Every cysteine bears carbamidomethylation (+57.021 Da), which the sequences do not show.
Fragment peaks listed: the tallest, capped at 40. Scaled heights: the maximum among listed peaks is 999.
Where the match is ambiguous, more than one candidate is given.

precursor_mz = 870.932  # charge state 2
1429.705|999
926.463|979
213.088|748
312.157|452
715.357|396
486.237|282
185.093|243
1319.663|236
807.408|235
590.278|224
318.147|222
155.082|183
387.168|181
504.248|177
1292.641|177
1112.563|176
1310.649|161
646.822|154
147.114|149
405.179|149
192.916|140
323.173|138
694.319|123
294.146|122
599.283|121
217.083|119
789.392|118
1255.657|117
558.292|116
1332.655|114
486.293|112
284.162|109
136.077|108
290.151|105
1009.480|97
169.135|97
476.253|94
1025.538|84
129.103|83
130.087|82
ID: DPVPGYSVPAAEHSTIT (high, 90%)
Formula: C77H117N19O27
Explained intensity: 62%
Taxon: Homo sapiens
Precursor neutral mass: 1739.849 Da
Residues whose order the peaks leave open: D1-P2, G5-Y6, P9-E12, H13-T17
Ions assigned: 1429.71 (y14) | 926.46 (y9) | 213.09 (b2) | 312.16 (b3) | 715.36 (y14²⁺) | 185.09 (a2) | 318.15 (PGY internal) | 155.08 (PG internal) | 504.25 (PGYSV internal) | 1112.56 (y11) | 405.18 (PGYS internal) | 294.15 (b3-H2O) | 558.29 (y5) | 1332.66 (y13) | 284.16 (a3) | 136.08 (Y immonium) | 1025.54 (y10)

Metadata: organism=Homo sapiens. The sample: material: saliva; clinical group: healthy; fraction: 2. Fragmentation by HCD.